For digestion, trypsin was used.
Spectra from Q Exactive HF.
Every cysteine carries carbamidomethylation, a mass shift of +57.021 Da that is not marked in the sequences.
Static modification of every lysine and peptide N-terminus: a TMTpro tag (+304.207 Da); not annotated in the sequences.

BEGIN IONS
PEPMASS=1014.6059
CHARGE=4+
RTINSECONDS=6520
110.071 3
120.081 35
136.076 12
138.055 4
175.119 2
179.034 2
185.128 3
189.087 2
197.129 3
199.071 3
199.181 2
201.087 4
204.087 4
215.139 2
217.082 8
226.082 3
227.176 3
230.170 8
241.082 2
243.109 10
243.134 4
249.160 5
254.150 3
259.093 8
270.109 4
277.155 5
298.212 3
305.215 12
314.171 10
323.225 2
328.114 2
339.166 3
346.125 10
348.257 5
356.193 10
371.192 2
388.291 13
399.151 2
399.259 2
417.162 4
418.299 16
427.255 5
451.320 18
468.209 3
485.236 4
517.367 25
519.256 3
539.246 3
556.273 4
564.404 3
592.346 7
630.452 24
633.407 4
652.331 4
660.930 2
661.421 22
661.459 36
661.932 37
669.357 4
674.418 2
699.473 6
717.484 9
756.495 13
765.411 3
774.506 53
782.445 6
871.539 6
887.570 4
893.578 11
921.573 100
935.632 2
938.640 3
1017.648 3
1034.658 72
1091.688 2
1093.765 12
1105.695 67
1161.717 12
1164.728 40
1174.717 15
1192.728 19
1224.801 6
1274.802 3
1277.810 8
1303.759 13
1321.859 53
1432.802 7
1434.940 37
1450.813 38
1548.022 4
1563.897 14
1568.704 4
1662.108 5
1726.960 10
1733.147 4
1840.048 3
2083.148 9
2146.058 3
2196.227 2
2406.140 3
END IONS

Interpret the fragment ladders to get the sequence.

The precursor appears at m/z 1014.6059 with charge 4+; its neutral mass is 4054.394 Da.

Reading the y ions from the C-terminus, with water plus a proton (19.018) as the start:
y1 451.320: +432.302 = K(+304.21)
y2 564.404: +113.084 = L/I
y3 661.459: +97.055 = P
y4 1093.765: +432.306 = K(+304.21)
y5 1224.801: +131.036 = M
y6 1321.859: +97.058 = P
y7 1434.940: +113.081 = L/I
y8 1548.022: +113.082 = L/I
Remaining mass between the last y ion and MH+: 2507.38 = a gap, left open

b series read N-terminus first; origin at a proton (1.007):
b1 418.299: +417.292 = L/I with the terminal +304.21
b2 517.367: +99.068 = V
b3 630.452: +113.085 = L/I
b4 717.484: +87.032 = S
b5 774.506: +57.022 = G
b6 921.573: +147.067 = F
b7 1034.658: +113.085 = L/I
b8 1105.695: +71.037 = A
b9 1192.728: +87.033 = S
b11 1450.813: +258.085 = tentatively E + E
b12 1563.897: +113.084 = L/I
b13 1726.960: +163.063 = Y
b14 1840.048: +113.088 = L/I

From b 1840.048, y 1548.022 and the neutral mass: 668.34 = a gap, left open

From these steps alone: LVLSGFLAS[258.085]LYL[668.34]LLPMKPLK. Read L as L or I.

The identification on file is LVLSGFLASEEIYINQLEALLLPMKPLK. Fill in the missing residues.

- EE: calculated 258.085, observed 258.085
- NQLEAL: calculated 668.349, observed 668.34
Its calculated mass is 4054.398 Da, and the precursor gives 4054.394.

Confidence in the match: 0.99
Peak assignments:
120.081,F immonium
136.076,Y immonium
185.128,int(LA)
189.087,int(SE-CO)
199.071,int(SE-H2O)
199.181,int(LL-CO)
201.087,int(EA)
215.139,int(EI-CO)
217.082,int(SE)
227.176,int(LL)
241.082,int(EE-H2O)
243.109,int(NQ)
243.134,int(EI)
249.160,int(IY-CO)
259.093,int(EE)
277.155,int(IY)
298.212,int(ALL)
305.215,cleaved tag
314.171,int(LEA)
328.114,int(SEE-H2O)
346.125,int(SEE)
356.193,int(INQ)
371.192,int(QLE)
417.162,int(ASEE)
418.299,b_1
427.255,int(LEAL)
451.320,y_1
485.236,int(NQLE)
517.367,b_2
519.256,int(YINQ)
564.404,y_2
630.452,b_3
661.459,y_3
699.473,b_4-H2O
717.484,b_4
756.495,b_5-H2O
774.506,b_5
871.539,int(PMKPL)
893.578,a_6
921.573,b_6
1034.658,b_7
1093.765,y_4
1105.695,b_8
1164.728,a_9
1174.717,b_9-H2O
1192.728,b_9
1224.801,y_5
1303.759,b_10-H2O
1321.859,y_6
1432.802,b_11-H2O
1434.940,y_7
1450.813,b_11
1548.022,y_8
1563.897,b_12
1726.960,b_13
1840.048,b_14